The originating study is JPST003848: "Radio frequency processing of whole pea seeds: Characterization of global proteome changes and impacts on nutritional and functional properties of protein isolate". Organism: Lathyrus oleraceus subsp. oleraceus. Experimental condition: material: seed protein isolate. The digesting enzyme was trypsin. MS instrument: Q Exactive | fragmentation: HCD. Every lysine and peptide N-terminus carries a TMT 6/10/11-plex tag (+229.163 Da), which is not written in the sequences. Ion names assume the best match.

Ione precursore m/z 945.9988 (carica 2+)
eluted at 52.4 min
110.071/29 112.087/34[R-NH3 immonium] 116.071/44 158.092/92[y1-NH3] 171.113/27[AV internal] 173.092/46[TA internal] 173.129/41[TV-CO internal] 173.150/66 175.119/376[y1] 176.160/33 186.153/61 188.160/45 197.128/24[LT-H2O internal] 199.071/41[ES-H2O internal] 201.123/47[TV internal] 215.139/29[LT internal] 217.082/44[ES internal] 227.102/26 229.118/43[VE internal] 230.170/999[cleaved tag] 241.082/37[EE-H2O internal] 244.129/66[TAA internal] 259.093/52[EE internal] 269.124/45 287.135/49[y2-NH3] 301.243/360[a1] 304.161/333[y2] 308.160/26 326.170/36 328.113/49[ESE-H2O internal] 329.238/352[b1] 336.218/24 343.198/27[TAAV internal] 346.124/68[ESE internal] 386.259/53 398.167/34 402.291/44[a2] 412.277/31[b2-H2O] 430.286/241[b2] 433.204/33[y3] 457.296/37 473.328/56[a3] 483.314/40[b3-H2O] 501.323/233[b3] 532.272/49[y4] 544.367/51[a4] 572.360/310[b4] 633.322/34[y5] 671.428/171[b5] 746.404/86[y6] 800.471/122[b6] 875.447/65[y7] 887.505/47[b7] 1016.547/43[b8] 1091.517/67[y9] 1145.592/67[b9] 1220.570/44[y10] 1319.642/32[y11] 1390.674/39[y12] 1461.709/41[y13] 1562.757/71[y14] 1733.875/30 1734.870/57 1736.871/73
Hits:
1. VTAAVESEELTVEER, 99%
Modifications: only the fixed ones
Elemental formula: C77[13C]4H136N19[15N]O31
Calculated mass: 1889.9785 Da
Precursor error: +2.4 ppm
Matched intensity: 88%
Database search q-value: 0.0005
Stretches of unproven order: none